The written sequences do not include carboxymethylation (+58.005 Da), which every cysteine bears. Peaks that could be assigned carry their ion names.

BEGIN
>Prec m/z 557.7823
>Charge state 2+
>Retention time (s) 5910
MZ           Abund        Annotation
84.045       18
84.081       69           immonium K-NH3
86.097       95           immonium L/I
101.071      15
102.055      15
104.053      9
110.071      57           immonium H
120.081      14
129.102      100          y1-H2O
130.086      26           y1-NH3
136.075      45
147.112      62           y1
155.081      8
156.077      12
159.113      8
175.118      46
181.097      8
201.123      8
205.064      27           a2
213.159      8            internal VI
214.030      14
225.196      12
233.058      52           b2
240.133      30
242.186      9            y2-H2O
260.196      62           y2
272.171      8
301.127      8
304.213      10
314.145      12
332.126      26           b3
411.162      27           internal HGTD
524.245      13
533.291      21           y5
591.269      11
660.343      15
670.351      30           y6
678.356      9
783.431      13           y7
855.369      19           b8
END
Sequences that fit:
  ACVIHGTDLK (99%)
Monoisotopic mass: 1113.5488 Da; Bonds covered: 6 of 9; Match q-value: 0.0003; Order not fixed by the main ion series: A1-C2, G6-D8

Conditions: Species listed for the study: Callithrix jacchus and Mus musculus. Digestion: trypsin. Acquisition details: instrument Q Exactive HF-X, fragmentation HCD.